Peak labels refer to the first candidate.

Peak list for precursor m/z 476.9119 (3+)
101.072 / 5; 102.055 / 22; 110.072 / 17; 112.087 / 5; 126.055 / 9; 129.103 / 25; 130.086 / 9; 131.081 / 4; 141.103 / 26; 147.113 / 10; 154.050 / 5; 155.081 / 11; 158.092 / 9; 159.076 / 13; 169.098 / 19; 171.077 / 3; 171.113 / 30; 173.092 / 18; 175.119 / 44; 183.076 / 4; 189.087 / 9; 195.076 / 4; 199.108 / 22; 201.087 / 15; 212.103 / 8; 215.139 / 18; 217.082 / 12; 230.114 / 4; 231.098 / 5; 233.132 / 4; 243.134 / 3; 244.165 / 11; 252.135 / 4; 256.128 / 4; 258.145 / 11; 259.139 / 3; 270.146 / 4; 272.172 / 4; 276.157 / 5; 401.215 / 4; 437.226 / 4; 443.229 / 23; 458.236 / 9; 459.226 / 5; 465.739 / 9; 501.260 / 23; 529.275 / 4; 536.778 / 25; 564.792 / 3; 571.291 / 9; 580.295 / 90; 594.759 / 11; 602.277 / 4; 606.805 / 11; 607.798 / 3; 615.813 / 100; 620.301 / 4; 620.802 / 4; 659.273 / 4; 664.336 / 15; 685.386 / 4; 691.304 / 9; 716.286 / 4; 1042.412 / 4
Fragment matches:
ion	m/z
immonium Q	101.07
immonium E	102.06
immonium R-NH3	112.09
int AS-CO	131.08
int PA-CO	141.10
y1-NH3	158.09
int AS	159.08
int PA	169.10
int ST-H2O	171.08
a2	171.11
y1	175.12
int ST	189.09
b2	199.11
int ASA-H2O	212.10
int ASA	230.11
b3-H2O	252.14
int PAS	256.13
b3	270.15
y3	401.22
y13³⁺	443.23
y8²⁺	465.74
y9²⁺	501.26
y10²⁺	536.78
y11-H2O²⁺	571.29
y11²⁺	580.30
y12-H2O²⁺	606.81
y12²⁺	615.81
y13²⁺	664.34
Candidate: TPASAASTGQRPER
Certainty: 99%
PTMs: none
Molecular formula: C57H97N21O22
Calculated monoisotopic mass: 1427.7117 Da
Error: +1.5 ppm
Intensity explained: 66%
Bond coverage: 8 of 13
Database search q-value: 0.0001
Species: Myxococcus xanthus
Order not shown by the fragments: S7-R11, P12-E13

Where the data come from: The specimen is from Myxococcus xanthus DK 1622. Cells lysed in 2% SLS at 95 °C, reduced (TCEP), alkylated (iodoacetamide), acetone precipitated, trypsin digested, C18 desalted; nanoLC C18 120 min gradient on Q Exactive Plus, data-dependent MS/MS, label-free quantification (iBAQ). Recorded for this sample: strain: DK1622 derivative. Protein digestion was performed with trypsin.